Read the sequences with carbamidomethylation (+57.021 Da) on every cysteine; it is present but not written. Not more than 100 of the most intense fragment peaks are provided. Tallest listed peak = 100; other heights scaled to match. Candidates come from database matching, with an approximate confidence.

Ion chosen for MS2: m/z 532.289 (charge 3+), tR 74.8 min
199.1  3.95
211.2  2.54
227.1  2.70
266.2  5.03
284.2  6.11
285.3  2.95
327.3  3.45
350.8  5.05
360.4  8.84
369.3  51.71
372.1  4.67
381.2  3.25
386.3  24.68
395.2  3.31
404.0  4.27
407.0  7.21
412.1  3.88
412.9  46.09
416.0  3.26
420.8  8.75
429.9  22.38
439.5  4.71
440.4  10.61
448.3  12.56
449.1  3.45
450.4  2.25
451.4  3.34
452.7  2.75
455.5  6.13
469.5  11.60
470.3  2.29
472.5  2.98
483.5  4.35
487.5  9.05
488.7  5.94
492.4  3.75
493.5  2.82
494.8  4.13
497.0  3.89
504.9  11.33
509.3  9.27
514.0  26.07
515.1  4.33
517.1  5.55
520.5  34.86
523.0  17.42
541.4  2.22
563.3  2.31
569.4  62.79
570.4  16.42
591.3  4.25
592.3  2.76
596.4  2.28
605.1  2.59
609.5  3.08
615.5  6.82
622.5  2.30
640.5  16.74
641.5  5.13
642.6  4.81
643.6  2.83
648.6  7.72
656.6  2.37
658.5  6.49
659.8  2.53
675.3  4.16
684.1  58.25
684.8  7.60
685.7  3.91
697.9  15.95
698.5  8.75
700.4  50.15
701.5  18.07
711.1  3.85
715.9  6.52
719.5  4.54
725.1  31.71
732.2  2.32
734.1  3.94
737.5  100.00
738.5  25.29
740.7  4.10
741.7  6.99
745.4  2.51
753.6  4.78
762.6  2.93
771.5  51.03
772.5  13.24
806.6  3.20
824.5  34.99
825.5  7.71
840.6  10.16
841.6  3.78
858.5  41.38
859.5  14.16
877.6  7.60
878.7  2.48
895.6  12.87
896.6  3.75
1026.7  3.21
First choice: RVAIEMASPLGWHK (0.99)
Theoretical neutral mass: 1593.8450 Da
Explained intensity: 66%
Cleavages seen: 10 of 13
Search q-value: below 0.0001
From protein: Transketolase (tkt, P66962)
Position in protein: 608-621
Organism: Staphylococcus aureus
Observed mass: 1593.845 Da
Interpreted peaks:
266.2 y2-H2O
284.2 y2
327.3 b3
369.3 y6++
386.3 b7++
412.9 y7++
420.8 b8-H2O++
429.9 b8++
440.4 b4
448.3 y8++
469.5 b9-H2O++
504.9 y9-H2O++
509.3 y4-H2O
514.0 y9++
563.3 b11++
569.4 b5
570.4 b5 M+1
640.5 y5
641.5 y5 M+1
700.4 b6
701.5 b6 M+1
725.1 b13++
737.5 y6
738.5 y6 M+1
771.5 b7
772.5 b7 M+1
824.5 y7
825.5 y7 M+1
840.6 b8-H2O
841.6 b8-H2O M+1
858.5 b8
859.5 b8 M+1
895.6 y8
896.6 y8 M+1

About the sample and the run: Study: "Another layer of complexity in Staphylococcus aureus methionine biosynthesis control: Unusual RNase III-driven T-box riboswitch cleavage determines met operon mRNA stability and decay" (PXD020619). Taxon: Staphylococcus aureus subsp. aureus str. Newman. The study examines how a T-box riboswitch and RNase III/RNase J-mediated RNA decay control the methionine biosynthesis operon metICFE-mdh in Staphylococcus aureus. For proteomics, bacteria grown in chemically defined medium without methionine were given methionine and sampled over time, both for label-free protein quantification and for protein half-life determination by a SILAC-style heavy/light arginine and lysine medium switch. enzyme=trypsin. Fragmentation used: CID. Fragments were measured at unit resolution, so match them within 0.5 m/z.